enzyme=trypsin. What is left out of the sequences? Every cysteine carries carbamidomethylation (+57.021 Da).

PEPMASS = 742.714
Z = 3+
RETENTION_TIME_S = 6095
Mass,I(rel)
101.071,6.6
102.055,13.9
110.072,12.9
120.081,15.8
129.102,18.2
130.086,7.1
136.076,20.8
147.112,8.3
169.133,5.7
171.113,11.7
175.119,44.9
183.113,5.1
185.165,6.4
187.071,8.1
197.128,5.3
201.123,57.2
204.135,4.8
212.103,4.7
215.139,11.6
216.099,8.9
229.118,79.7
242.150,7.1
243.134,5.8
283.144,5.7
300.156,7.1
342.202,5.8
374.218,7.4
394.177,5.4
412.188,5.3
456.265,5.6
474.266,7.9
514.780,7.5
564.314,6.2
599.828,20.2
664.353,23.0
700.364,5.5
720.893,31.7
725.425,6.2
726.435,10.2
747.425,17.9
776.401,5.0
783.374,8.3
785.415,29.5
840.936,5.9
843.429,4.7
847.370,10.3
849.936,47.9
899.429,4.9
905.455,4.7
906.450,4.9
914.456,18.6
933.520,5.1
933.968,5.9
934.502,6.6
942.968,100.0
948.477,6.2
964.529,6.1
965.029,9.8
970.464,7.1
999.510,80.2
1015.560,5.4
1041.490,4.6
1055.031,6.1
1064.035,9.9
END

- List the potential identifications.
  VELGEEELEAVTARPEAVER
Probability correct: 99%

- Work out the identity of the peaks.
  Imm-E 102.055, int(LG) 171.113, y1 175.119, int(GE) 187.071, a2 201.123, int(EL-CO) 215.139, b2 229.118, int(EL) 243.134, int(ELG) 300.156, b3 342.202, y4 474.266, y9++ 514.780, y10++ 564.314, y11++ 599.828, y12++ 664.353, y6 700.364, y13++ 720.893, y14-H2O++ 776.401, y14++ 785.415, y15-H2O++ 840.936, y15++ 849.936, b8 899.429, y16-H2O++ 905.455, y16++ 914.456, y17-H2O++ 933.968, y17++ 942.968, y18++ 999.510, y19-H2O++ 1055.031, y19++ 1064.035

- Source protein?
  Bcl-2-like protein 13 (Bcl2l13, P59017), residues 350 to 369.

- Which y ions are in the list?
  y1, y4, y6, y9, y10, y11, y12, y13, y14, y15, y16, y17, y18 and y19.

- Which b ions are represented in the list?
  b2, b3 and b8.